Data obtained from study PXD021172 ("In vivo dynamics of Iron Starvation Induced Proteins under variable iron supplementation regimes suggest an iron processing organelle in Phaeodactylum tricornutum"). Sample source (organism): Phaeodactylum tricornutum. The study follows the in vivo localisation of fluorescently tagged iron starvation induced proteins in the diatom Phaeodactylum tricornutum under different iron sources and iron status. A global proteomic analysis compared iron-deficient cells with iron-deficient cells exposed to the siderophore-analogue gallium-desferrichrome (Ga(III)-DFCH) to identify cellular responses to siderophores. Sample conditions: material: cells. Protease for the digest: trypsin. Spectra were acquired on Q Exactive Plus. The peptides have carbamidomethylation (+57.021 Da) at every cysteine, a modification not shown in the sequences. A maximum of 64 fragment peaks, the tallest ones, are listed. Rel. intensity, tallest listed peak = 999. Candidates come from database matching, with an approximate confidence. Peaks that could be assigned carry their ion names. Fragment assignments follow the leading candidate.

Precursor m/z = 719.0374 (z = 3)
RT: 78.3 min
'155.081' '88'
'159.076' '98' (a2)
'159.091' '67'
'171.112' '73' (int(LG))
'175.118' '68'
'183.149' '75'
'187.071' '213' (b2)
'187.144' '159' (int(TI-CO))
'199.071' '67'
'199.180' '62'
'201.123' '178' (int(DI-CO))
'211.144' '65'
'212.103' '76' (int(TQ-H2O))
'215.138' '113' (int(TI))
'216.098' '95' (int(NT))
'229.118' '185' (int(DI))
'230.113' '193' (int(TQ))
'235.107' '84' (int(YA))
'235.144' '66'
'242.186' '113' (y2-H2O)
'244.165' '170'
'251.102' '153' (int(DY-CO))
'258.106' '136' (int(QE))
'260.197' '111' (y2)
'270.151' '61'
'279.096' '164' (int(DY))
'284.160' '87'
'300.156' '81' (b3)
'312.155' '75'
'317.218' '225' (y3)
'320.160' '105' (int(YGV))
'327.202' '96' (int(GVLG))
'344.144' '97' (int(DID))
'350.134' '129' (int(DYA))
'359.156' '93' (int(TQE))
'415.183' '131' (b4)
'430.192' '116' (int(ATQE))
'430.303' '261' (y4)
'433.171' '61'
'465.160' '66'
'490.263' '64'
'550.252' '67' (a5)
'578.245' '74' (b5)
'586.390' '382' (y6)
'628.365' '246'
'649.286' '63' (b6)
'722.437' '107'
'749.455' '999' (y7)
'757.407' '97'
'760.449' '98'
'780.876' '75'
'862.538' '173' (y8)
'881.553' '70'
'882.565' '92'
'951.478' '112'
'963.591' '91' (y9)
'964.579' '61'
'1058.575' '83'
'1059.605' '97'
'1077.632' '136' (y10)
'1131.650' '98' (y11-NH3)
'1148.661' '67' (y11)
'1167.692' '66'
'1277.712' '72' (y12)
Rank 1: ADIDYATQEANTIYGVLGIK 0.99
Elemental formula: C96H151N23O33
Calculated monoisotopic mass: 2154.0845 Da
Explained intensity: 71%
Organism: Phaeodactylum tricornutum
Order not shown by the fragments: A1-D2, T7-Q8, G15-V16, I19-K20